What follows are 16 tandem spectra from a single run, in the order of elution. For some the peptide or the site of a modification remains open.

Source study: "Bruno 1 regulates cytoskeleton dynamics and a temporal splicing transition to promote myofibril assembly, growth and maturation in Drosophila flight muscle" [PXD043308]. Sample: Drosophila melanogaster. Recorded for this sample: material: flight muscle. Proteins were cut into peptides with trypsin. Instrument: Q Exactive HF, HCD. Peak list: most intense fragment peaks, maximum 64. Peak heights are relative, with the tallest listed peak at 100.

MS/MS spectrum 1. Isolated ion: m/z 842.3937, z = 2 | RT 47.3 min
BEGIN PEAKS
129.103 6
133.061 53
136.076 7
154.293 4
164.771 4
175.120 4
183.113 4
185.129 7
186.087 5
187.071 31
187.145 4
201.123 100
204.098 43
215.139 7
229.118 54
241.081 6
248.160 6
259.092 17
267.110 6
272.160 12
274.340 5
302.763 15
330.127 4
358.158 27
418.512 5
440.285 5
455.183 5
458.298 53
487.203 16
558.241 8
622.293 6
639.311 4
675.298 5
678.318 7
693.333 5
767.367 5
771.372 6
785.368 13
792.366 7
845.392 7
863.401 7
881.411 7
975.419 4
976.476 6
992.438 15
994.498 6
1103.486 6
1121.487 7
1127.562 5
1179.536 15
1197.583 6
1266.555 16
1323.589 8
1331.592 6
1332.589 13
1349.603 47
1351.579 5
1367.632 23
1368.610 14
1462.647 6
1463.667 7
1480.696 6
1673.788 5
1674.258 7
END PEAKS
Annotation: 133.06 y1, 204.10 y2, 771.37 y7, 1197.58 y11, 229.12 b2, 358.16 b3, 487.20 b4, 558.24 b5, 785.37 b7, 1179.54 b10, 1266.56 b11, 1480.70 b13, 186.09 y2-H2O, 187.07 y2-NH3, 881.41 y8-H2O, 994.50 y9-H2O, 767.37 b7-H2O, 1349.60 b12-H2O, 675.30 b12-H2O 2+, 1463.67 b13-NH3, 201.12 a2, 185.13 int(LA), 187.15 int(TL-CO), 215.14 int(TL), 241.08 int(EE-H2O), 259.09 int(EE), 267.11 int(HE), 330.13 int(EEA)
Matches:
1. DLEEANIQHESTLAN (prob. 99%)

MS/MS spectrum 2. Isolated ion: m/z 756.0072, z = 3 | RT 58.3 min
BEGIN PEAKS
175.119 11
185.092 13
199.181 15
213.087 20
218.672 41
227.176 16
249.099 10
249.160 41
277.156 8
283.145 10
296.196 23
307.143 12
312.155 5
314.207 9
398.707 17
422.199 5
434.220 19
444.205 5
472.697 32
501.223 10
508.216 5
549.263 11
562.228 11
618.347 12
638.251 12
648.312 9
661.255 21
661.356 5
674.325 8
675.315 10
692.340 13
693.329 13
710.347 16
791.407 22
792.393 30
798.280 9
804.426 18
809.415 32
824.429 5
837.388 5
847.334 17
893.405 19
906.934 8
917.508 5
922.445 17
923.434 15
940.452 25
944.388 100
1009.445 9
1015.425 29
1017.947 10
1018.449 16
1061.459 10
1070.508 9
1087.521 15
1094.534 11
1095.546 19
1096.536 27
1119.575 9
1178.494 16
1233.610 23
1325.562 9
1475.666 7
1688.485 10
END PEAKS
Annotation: 307.14 y2, 444.21 y3, 501.22 y4, 661.26 y5, 847.33 y6, 944.39 y7, 472.70 y7 2+, 1015.43 y8, 508.22 y8 2+, 1178.49 y9, 1325.56 y10, 710.35 b6, 809.42 b7, 940.45 b8, 1087.52 b9, 249.10 b2-NH3, 692.34 b6-H2O, 791.41 b7-H2O, 792.39 b7-NH3, 922.45 b8-H2O, 923.43 b8-NH3, 1070.51 b9-NH3, 296.20 int(TLV-H2O), 314.21 int(TLV), 638.25 int(PWC(+57.02)GH), 798.28 int(PWC(+57.02)GHC(+57.02))
Matches:
1. QHETTLVMFYAPWC(+57.02)GHC(+57.02)K with an M+1 precursor (prob. 99%)

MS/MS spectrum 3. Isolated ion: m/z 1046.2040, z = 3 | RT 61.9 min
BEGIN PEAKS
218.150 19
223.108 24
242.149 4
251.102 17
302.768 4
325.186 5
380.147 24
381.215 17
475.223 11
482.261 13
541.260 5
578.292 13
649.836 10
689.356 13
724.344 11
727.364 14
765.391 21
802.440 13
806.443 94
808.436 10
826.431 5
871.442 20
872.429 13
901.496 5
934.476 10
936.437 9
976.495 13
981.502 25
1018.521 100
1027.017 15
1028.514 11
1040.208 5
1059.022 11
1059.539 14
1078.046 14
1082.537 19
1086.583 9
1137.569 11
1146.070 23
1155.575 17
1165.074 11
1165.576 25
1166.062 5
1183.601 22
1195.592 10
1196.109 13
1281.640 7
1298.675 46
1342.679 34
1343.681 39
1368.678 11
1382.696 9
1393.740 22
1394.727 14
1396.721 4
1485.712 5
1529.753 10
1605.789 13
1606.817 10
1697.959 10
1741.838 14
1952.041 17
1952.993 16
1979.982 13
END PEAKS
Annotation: 218.15 y2, 381.22 y3, 482.26 y4, 806.44 y7, 1018.52 y9, 1155.58 y10, 578.29 y10 2+, 1382.70 y13, 1529.75 y14, 765.39 y14 2+, 1741.84 y16, 871.44 y16 2+, 976.50 y18 2+, 1027.02 y19 2+, 1146.07 y21 2+, 1195.59 y22 2+, 1396.72 y26 2+, 242.15 b3, 981.50 b10, 1082.54 b11, 1183.60 b12, 1393.74 b14, 1605.79 b16, 1979.98 b20, 1059.02 b21 2+, 1165.07 b23 2+, 1137.57 y10-H2O, 325.19 b4-H2O, 541.26 b6-H2O, 727.36 b8-H2O, 826.43 b9-H2O, 1165.58 b12-H2O, 1368.68 b27-H2O 2+, 1485.71 b29-H2O 2+
Matches:
1. LGATESSVVHTTPLPDFGGLHPDPNLTYAK with an M+2 precursor (prob. 99%)

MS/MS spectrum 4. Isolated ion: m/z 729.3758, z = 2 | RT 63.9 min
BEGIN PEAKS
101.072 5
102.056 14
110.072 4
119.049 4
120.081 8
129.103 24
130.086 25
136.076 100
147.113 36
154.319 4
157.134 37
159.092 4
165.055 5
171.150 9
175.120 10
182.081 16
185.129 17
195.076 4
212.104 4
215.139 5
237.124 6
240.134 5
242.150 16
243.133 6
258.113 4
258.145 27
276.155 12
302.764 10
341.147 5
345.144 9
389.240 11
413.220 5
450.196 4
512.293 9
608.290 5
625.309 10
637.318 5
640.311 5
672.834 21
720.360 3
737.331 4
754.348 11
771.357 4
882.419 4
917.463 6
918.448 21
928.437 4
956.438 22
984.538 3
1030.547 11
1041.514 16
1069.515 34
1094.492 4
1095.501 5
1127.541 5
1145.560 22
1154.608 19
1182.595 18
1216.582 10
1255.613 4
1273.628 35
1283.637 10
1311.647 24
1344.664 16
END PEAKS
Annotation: 147.11 y1, 276.16 y2, 389.24 y3, 917.46 y7, 1030.55 y8, 1145.56 y9, 1273.63 y11, 637.32 y11 2+, 1344.66 y12, 672.83 y12 2+, 185.13 b2, 242.15 b3, 956.44 b9, 1069.52 b10, 1182.60 b11, 1311.65 b12, 129.10 y1-H2O, 130.09 y1-NH3, 258.15 y2-H2O, 1127.54 y9-H2O, 1255.61 y11-H2O, 157.13 a2, 928.44 a9, 1154.61 a11, 215.14 int(LE-CO), 243.13 int(LE), 102.06 Imm-E, 136.08 Imm-Y
Matches:
1. LAGADIETYLLEK and a sodium ion in place of a proton (+21.982 Da), position not fixed by the fragments (prob. 90%)

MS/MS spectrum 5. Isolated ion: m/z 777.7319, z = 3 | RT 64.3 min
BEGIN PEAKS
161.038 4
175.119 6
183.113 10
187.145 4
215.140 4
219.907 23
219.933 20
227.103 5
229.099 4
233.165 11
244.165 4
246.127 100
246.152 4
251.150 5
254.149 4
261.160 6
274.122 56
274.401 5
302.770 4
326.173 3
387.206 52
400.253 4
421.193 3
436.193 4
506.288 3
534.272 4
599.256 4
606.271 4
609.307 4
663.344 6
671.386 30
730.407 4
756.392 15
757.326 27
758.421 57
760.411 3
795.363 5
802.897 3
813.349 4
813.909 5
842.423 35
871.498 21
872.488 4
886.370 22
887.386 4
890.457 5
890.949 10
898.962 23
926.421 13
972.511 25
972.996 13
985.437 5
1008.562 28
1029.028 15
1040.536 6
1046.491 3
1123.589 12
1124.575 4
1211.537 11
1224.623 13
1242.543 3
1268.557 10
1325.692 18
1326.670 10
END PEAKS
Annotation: 175.12 y1, 246.15 y2, 671.39 y7, 758.42 y8, 871.50 y9, 1008.56 y10, 1123.59 y11, 1224.62 y12, 1325.69 y13, 663.34 y13 2+, 756.39 y15 2+, 813.91 y16 2+, 842.42 y17 2+, 898.96 y18 2+, 972.51 y19 2+, 1029.03 y20 2+, 274.12 b2, 387.21 b3, 534.27 b4, 890.46 y18-NH3 2+, 246.13 a2, 233.17 int(LF-CO), 251.15 int(HI), 261.16 int(LF)
Matches:
1. C(+57.02)LLFLGDSVTTDHISPAGSIAR with an M+1 precursor (prob. 99%)

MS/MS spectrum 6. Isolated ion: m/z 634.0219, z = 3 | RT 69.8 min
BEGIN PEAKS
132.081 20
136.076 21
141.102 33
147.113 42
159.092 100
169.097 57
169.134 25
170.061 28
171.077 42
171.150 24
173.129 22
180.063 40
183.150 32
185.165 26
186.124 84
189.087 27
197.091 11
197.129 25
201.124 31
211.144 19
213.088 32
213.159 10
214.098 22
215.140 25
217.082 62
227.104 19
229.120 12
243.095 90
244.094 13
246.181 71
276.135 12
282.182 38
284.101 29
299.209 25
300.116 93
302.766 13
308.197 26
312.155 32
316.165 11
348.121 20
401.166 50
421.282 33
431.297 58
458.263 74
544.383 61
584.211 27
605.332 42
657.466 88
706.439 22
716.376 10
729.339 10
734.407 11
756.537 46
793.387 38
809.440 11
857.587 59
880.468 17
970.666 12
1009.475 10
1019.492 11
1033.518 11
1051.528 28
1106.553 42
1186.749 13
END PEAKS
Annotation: 147.11 y1, 246.18 y2, 431.30 y3, 544.38 y4, 657.47 y5, 756.54 y6, 857.59 y7, 970.67 y8, 1186.75 y10, 284.10 b2-NH3, 584.21 b5-NH3, 159.09 Imm-W
Matches:
1. WNGQDLTDLTVLIK(+57.02)VK (prob. 90%)

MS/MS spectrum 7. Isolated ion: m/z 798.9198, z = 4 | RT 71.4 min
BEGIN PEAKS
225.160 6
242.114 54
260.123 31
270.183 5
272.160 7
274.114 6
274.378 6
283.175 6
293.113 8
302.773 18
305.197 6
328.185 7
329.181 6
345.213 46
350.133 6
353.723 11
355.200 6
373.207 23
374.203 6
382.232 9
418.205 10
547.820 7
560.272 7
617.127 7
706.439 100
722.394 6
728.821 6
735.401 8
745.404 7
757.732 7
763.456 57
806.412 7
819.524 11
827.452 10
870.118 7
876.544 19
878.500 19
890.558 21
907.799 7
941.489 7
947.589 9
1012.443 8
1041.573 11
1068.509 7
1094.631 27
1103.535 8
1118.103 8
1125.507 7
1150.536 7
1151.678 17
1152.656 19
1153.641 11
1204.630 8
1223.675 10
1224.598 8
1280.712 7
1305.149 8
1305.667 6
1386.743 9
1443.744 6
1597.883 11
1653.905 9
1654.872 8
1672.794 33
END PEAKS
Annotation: 763.46 y6, 382.23 y6 2+, 876.54 y7, 947.59 y8, 1094.63 y9, 547.82 y9 2+, 1151.68 y10, 1280.71 y11, 722.39 y12 2+, 1653.91 y14, 827.45 y14 2+, 745.40 y20 3+, 870.12 y24 3+, 260.12 b3, 373.21 b4, 907.80 b26 3+, 242.11 b3-H2O, 355.20 b4-H2O, 345.21 a4, 270.18 int(GIV), 272.16 int(TGI), 328.19 int(VLD), 350.13 int(YEG), 560.27 int(PIYEG)
Matches:
1. TTGIVLDSGDGVSHTVPIYEGFALPH(+57.02)AILR (prob. 30%)

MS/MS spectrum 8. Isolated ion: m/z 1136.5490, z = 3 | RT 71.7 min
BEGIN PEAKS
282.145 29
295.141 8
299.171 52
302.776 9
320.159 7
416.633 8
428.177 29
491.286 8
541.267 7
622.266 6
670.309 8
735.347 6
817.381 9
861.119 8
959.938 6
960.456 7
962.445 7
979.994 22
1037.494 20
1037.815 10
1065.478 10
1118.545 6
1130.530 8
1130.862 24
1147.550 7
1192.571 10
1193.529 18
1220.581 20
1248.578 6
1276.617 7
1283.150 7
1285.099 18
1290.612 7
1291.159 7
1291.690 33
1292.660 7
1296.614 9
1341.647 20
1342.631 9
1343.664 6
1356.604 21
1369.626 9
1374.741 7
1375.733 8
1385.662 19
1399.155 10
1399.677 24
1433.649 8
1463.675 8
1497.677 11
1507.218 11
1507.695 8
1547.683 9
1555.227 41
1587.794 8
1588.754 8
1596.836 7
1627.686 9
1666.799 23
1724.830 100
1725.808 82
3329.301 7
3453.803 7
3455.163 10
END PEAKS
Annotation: 622.27 y5, 735.35 y6, 1065.48 y9, 1193.53 y11, 1356.60 y12, 1724.83 y16, 959.94 y17 2+, 1220.58 y21 2+, 1285.10 y22 2+, 1341.65 y23 2+, 1399.16 y24 2+, 1555.23 y27 2+, 299.17 b3, 1497.68 y26-H2O 2+, 282.15 b3-NH3, 1666.80 b14-NH3, 1130.53 precursor-H2O 3+, 1130.86 precursor-NH3 3+, 428.18 int(PSQD)
Matches:
1. QGLPSQDLEFVQFH(+57.02)PTGIYGAGC(+57.02)LITEGC(+57.02)R (prob. 35%)

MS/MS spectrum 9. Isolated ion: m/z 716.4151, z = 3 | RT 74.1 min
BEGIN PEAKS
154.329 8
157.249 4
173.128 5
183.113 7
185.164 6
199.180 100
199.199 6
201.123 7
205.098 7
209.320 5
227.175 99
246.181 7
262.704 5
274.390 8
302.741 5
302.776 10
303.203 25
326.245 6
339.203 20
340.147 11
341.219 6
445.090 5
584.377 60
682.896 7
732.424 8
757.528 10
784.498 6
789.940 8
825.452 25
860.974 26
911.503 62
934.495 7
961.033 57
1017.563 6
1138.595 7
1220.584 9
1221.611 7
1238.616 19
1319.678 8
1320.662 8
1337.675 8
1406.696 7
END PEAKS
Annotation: 246.18 y2, 303.20 y3, 584.38 y6, 784.50 y8, 682.90 y12 2+, 732.42 y13 2+, 789.94 y14 2+, 825.45 y15 2+, 860.97 y16 2+, 911.50 y17 2+, 961.03 y18 2+, 1017.56 y19 2+, 227.18 b2, 326.25 b3, 199.18 a2, 173.13 int(VT-CO), 183.11 int(VT-H2O), 201.12 int(VT), 339.20 int(PALG), 341.22 int(ALGV)
Matches:
1. ILVTAADVIH(+57.02)SWTVPALGVK (prob. 70%)

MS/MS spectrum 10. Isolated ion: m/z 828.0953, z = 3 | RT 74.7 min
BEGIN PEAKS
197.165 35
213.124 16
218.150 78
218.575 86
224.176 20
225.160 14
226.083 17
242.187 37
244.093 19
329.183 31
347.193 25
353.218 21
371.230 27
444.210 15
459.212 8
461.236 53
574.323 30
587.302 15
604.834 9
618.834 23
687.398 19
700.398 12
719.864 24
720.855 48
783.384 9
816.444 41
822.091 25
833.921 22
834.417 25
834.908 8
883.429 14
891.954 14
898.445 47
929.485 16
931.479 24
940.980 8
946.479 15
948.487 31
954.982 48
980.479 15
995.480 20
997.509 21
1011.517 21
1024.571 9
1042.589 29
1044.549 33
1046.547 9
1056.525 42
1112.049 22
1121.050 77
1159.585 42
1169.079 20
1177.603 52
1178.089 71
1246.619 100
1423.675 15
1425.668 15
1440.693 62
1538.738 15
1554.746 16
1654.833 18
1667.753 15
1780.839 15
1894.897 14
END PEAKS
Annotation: 218.15 y2, 347.19 y3, 461.24 y4, 574.32 y5, 687.40 y6, 816.44 y7, 931.48 y8, 1044.55 y9, 1159.59 y10, 1246.62 y11, 1440.69 y12, 720.86 y12 2+, 1654.83 y14, 891.95 y15 2+, 948.49 y16 2+, 1056.53 y18 2+, 1121.05 y19 2+, 1177.60 y20 2+, 242.19 b2, 371.23 b3, 587.30 b5, 700.40 b6, 929.49 b8, 1042.59 b9, 618.83 b10 2+, 719.86 b12 2+, 833.92 b14 2+, 898.45 b15 2+, 954.98 b16 2+, 1011.52 b17 2+, 329.18 y3-H2O, 444.21 y4-NH3, 1423.68 y12-NH3, 883.43 y15-NH3 2+, 1112.05 y19-H2O 2+, 1169.08 y20-NH3 2+, 224.18 b2-H2O, 225.16 b2-NH3, 353.22 b3-H2O, 1024.57 b9-H2O, 946.48 b16-NH3 2+, 822.09 precursor-H2O 3+, 226.08 int(NE-H2O), 244.09 int(NE), 459.21 int(LESE), 834.42 b14 2+ 13C
Matches:
1. KLESELQTLH(+57.02)SDLDELLNEAK (prob. 90%)

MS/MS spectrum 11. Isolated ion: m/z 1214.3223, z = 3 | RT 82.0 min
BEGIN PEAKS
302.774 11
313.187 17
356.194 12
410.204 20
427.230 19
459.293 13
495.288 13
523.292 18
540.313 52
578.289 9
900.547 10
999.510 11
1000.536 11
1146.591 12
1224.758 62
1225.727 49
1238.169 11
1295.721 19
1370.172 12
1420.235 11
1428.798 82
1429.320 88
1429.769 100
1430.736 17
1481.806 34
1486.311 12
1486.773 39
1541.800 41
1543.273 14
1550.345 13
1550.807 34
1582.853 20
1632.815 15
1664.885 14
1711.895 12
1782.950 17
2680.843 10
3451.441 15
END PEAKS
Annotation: 459.29 y4, 900.55 y9, 1225.73 y12, 1711.90 y17, 1782.95 y18, 1238.17 y24 2+, 1486.77 y29 2+, 1550.81 y30 2+, 313.19 b3, 427.23 b4, 540.31 b5, 1541.80 y30-H2O 2+, 410.20 b4-NH3, 523.29 b5-NH3, 356.19 int(LQN)
Matches:
1. ALQNLQDPATIEALLEHAQTGEAPN(+0.98)LSVAALQALK with an M+1 precursor (prob. 85%)

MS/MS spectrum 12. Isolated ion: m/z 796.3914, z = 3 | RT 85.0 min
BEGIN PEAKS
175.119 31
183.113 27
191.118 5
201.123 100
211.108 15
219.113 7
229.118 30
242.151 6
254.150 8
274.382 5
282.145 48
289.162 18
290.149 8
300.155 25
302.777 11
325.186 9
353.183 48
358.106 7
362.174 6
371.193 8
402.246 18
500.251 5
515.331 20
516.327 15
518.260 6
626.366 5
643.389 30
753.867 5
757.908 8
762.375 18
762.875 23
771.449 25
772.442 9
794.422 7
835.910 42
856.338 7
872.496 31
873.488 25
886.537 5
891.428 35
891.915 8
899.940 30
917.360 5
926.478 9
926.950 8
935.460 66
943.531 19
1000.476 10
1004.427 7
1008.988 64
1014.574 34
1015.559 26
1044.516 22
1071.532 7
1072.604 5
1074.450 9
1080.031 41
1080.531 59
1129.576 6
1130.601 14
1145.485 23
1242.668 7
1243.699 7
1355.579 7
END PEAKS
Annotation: 175.12 y1, 289.16 y2, 402.25 y3, 515.33 y4, 643.39 y5, 771.45 y6, 872.50 y7, 943.53 y8, 1014.57 y9, 1242.67 y11, 762.38 y14 2+, 835.91 y15 2+, 899.94 y16 2+, 935.46 y17 2+, 1008.99 y18 2+, 1044.52 y19 2+, 1080.03 y20 2+, 229.12 b2, 300.16 b3, 371.19 b4, 518.26 b5, 1145.49 b11, 626.37 y5-NH3, 753.87 y14-NH3 2+, 891.43 y16-NH3 2+, 926.95 y17-NH3 2+, 1000.48 y18-NH3 2+, 211.11 b2-H2O, 282.15 b3-H2O, 353.18 b4-H2O, 500.25 b5-H2O, 1355.58 b13-H2O, 201.12 a2, 191.12 int(AF-CO), 219.11 int(AF), 242.15 int(QL), 290.15 int(AAF), 762.88 y14 2+ 13C, 1080.53 y20 2+ 13C
Matches:
1. EVAAFAQFGSDLDAATQQLLNR + a sodium ion in place of a proton (+21.982 Da) (site open) (prob. 90%)

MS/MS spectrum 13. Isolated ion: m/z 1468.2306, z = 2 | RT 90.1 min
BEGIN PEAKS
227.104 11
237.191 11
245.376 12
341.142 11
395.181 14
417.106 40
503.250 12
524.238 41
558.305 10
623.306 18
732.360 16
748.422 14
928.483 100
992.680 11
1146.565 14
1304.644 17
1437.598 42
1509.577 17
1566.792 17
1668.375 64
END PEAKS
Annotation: 732.36 y7, 928.48 y9, 1146.57 y11, 1304.64 y13, 1566.79 y15, 524.24 b5, 623.31 b6
Matches:
1. DPDPVVFLENELVYGTAFPVADNVADK with an M+1 precursor (prob. 85%)

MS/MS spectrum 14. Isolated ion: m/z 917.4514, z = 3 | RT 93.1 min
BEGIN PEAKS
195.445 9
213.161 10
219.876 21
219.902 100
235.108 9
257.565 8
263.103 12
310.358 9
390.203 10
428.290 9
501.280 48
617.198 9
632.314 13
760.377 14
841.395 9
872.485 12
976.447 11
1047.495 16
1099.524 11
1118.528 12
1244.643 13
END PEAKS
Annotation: 501.28 y4, 632.31 y5, 760.38 y7, 976.45 y9, 1047.50 y10, 1118.53 y11, 1244.64 y25 2+
Matches:
1. NM(+15.99)ITGTAQMDGAILVVAATDGAMPQTR with an M+1 precursor (prob. 45%)
2. NMITGTAQM(+15.99)DGAILVVAATDGAMPQTR with an M+1 precursor (prob. 45%)

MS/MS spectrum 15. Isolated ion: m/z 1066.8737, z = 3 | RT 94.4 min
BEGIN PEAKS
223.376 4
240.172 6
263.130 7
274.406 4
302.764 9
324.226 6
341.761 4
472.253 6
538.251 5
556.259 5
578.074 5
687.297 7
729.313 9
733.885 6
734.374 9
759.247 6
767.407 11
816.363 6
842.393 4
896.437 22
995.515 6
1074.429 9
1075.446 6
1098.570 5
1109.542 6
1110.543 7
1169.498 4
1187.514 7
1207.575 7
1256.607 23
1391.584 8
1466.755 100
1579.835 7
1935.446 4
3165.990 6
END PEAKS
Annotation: 767.41 y7, 896.44 y8, 995.52 y9, 1109.54 y10, 1256.61 y11, 1466.76 y13, 733.89 y13 2+, 1579.84 y14, 556.26 b5, 687.30 b6, 1074.43 b9, 1187.51 b10, 1391.58 b12, 538.25 b5-H2O, 1169.50 b10-H2O, 324.23 int(ILP), 472.25 int(PIFN), 729.31 int(PIMEEE), 1110.54 y10 13C
Matches:
1. ETDPIMEEEIFGP(+15.99)ILPIFNVESAYDAIK with an M+2 precursor (prob. 90%)

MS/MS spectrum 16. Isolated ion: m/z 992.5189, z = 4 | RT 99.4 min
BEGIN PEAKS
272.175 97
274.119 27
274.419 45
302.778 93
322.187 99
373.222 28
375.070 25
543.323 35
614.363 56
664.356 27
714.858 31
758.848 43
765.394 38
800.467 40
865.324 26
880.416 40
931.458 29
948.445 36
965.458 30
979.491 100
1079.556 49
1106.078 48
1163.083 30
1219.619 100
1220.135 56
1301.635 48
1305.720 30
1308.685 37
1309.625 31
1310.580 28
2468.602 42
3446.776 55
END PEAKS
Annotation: 272.18 y2, 373.22 y3, 543.32 y5, 614.36 y6, 800.47 y8, 1163.08 y21 2+, 1219.62 y22 2+, 948.45 b9
Matches:
1. ASAYALQDQPVVNAVIDGTDIVYRDYVDISVAVATPR with an M+2 precursor (prob. 60%)